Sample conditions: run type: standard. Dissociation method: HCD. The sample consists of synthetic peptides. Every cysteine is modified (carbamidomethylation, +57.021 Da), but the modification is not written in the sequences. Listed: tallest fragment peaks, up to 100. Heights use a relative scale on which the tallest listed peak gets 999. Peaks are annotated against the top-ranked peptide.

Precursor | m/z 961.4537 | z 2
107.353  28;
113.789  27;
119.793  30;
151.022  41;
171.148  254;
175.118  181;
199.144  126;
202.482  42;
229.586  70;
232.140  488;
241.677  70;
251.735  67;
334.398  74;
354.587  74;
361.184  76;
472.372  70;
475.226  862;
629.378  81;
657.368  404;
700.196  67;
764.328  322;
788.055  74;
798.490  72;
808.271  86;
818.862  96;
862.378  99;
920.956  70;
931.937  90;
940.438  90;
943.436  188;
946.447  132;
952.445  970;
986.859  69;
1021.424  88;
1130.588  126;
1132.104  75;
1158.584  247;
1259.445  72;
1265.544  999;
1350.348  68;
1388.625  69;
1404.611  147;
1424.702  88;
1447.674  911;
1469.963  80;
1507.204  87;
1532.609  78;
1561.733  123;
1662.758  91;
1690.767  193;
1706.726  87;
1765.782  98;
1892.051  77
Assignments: y11 1265.544 | p-H2O^2 952.445 | b13 1447.674 | y4 475.226 | y2 232.140 | b6 657.368 | y7 764.328 | a2 171.148 | b10 1158.584 | b15 1690.767 | y1 175.118 | y12-NH3 1404.611 | b2 199.144 | a10 1130.588 | b14 1561.733 | y15^2 862.378 | y14^2 818.862 | y9 1021.424 | y15-NH3 1706.726 | y3 361.184
Peptide candidates:
  VVSSQRPFQESSDNEGR (confidence 0.99)
Precursor mass error: +0.1 ppm
Measured neutral mass: 1920.893 Da
Stretches of unproven order: S4-R6, P7-F8, Q9-E10, S11-D13